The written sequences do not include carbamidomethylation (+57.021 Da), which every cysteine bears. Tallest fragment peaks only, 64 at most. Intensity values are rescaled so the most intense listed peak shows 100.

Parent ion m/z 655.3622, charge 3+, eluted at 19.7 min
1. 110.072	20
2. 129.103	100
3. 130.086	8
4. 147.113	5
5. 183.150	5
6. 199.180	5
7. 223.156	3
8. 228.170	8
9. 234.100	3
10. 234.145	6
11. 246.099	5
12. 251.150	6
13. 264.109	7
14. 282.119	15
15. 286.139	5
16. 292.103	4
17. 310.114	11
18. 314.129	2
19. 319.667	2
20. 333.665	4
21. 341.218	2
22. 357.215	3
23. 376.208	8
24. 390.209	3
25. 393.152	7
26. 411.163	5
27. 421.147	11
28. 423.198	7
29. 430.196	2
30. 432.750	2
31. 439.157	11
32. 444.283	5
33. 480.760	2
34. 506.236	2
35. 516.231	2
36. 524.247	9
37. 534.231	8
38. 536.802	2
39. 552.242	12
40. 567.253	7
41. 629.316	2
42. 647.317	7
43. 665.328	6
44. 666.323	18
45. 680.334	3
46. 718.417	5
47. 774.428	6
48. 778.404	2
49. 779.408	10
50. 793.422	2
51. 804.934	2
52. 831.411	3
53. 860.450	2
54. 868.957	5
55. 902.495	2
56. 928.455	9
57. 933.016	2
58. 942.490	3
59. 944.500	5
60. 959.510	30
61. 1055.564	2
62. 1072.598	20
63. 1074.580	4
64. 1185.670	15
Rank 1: VKEGDHIIIGQCR(me)PLSK (0.45); else VKEGDHLIIGQCR(me)PLSK (0.45)
The sequence fits with Ile and with Leu.
Neutral mass: 1963.065 Da
Fragment annotation, taking the likeliest candidate: 147.113 y_1 +K | 234.145 y_2 +S | 444.283 y_4 +PL | 774.428 y_6 +CR(me) | 902.495 y_7 +Q | 959.510 y_8 +G | 1072.598 y_9 +I | 536.802 y_9 2+ | 1185.670 y_10 +I | 718.417 y_12 2+ +HI | 868.957 y_15 2+ +EGD | 933.016 y_16 2+ +K | 228.170 b_2 +VK | 357.215 b_3 +E | 666.323 b_6 +GDH | 333.665 b_6 2+ | 779.408 b_7 +I | 390.209 b_7 2+ | 129.103 y_1-H2O | 130.086 y_1-NH3 | 942.490 y_8-NH3 | 1055.564 y_9-NH3 | 860.450 y_15-NH3 2+ | 310.114 int(GDH) | 423.198 int(GDHI) | 430.196 int(KEGD) | 439.157 int(EGDH) | 110.072 imm(H)

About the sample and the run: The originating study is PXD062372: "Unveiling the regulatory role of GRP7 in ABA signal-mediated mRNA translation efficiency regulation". The sample was sourced from Arabidopsis thaliana. Sample conditions: material: seedlings, 3 days old; strain: Col-0; genotype: pACTIN2::FLAG-eL18y transgenic; extract: anti-FLAG immunoprecipitate; method: in-gel digest, nanoLC-MS/MS Q Exactive. The enzyme used for digestion was trypsin. Ions fragmented via HCD.